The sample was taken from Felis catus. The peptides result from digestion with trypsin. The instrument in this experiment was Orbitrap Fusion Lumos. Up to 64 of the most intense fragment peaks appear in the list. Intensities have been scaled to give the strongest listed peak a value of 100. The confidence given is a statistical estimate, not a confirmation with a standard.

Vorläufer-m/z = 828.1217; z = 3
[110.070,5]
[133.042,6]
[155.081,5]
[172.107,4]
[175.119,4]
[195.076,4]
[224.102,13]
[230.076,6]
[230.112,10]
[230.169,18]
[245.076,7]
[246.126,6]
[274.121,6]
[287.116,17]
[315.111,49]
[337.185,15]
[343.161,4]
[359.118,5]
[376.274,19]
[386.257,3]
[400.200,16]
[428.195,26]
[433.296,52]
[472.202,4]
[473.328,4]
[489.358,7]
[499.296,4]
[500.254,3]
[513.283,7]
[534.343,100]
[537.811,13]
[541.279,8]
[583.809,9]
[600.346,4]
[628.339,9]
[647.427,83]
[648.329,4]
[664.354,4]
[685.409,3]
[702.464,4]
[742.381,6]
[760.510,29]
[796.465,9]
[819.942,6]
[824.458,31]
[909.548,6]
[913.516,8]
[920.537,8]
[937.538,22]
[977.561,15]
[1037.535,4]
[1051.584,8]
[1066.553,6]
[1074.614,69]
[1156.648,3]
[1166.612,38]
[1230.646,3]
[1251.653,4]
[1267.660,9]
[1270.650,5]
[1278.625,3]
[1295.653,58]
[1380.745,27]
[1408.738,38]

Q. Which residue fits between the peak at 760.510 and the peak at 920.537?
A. The gap amounts to 160.027; the matching residue is cysteine (C) with carbamidomethylation at residue mass 160.031.

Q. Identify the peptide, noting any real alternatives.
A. TQLREPVLNDELPGC(+57.02)IITGK(+229.16)
Conf.: 0.99

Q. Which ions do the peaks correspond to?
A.
immonium C(cam)	133.042
internal PG	155.081
internal ND	230.076
b2	230.112
whole tag	230.169
internal DE	245.076
internal C(+57.02)I-CO	246.126
internal C(+57.02)I	274.121
internal PGC(+57.02)	315.111
internal LND	343.161
internal NDE	359.118
y1	376.274
internal LPGC(+57.02)	428.195
y2	433.296
internal LNDE	472.202
b4	499.296
y3	534.343
y8(2+)	537.811
internal PGC(+57.02)II	541.279
b10(2+)	583.809
a5	600.346
b5	628.339
y4	647.427
b11(2+)	648.329
y5	760.510
a7	796.465
b7	824.458
a8	909.548
y6	920.537
b8	937.538
y7	977.561
b9	1051.584
y8	1074.614
b10	1166.612
a11	1267.660
b11-NH3	1278.625
b11	1295.653
a12	1380.745
b12	1408.738

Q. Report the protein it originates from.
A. Dimethylaniline monooxygenase [N-oxide-forming] (FMO1, A0ABI7WAA9), residues 277 to 296.